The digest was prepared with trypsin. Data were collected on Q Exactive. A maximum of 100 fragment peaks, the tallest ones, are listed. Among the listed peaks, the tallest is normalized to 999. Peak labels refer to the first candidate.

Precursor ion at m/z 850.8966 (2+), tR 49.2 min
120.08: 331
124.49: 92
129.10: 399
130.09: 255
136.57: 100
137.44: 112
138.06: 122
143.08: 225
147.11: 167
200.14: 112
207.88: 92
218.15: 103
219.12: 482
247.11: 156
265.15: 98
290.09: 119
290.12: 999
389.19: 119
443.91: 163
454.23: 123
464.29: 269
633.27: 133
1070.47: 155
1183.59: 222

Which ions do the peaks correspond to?
120.08 immonium F
129.10 y(1)-H2O
130.09 y(1)-NH3
143.08 b(2)
147.11 y(1)
200.14 y(2)-H2O
218.15 y(2)
219.12 internal M[+15.9949]V-CO
247.11 internal M[+15.9949]V
290.12 b(3)
389.19 b(4)
454.23 b(5)-CH4SO
464.29 y(4)
1070.47 y(9)
1183.59 y(10)

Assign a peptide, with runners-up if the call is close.
AAM[+15.9949]VELTC[+57.0215]ETDFVAK
Reliability: near certain